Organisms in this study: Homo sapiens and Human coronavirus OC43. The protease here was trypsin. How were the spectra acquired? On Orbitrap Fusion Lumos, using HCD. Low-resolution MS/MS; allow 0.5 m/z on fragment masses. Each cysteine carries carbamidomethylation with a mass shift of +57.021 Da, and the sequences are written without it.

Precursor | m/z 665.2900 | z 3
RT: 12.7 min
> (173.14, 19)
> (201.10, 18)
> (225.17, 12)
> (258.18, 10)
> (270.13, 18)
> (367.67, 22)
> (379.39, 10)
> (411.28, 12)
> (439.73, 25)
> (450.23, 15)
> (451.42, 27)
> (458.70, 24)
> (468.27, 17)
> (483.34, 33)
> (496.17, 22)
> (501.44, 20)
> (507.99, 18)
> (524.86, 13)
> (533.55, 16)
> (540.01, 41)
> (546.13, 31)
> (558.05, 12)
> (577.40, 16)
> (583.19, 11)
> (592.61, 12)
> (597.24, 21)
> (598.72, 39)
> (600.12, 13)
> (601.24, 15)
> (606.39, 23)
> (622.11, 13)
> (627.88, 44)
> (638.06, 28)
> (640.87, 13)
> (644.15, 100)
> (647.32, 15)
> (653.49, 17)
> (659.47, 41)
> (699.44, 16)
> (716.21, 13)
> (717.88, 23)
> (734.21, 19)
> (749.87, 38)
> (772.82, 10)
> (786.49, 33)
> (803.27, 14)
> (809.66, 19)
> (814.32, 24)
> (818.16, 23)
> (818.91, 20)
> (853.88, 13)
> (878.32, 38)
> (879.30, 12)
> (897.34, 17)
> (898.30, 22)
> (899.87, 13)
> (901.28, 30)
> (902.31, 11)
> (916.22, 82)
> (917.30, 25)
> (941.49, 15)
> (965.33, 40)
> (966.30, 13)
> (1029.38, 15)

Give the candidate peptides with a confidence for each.
LSSAHSMSDLSGSHM(ox)SSEK (high)

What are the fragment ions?
y4 at 450.23, y6 at 734.21, y6²⁺ at 367.67, y7²⁺ at 411.28, y8 at 878.32, y8²⁺ at 439.73, y9 at 965.33, y9²⁺ at 483.34, y10²⁺ at 540.01, y12²⁺ at 640.87, y14²⁺ at 749.87, y15²⁺ at 818.16, y15³⁺ at 546.13, y16²⁺ at 853.88, y17²⁺ at 897.34, y17³⁺ at 598.72, y18³⁺ at 627.88, b2 at 201.10, b5 at 496.17, b6 at 583.19, b9 at 916.22, b9²⁺ at 458.70, b10 at 1029.38, b14²⁺ at 699.44, b15²⁺ at 772.82, y2-H2O at 258.18, y6-H2O at 716.21, y7-H2O at 803.27, b3-H2O at 270.13, y5 or y11²⁺ at 597.24, parent-H2O³⁺ at 659.47, y8 isotope at 879.30, b9 isotope at 917.30, y9 isotope at 966.30

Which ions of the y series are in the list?
y4, y6, y7, y8, y9, y10, y12, y14, y15, y16, y17 and y18.

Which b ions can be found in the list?
b2, b5, b6, b9, b10, b14 and b15.

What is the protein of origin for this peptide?
Rab11 family-interacting protein 2 (RAB11FIP2, Q7L804, Homo sapiens), residues 222 to 240.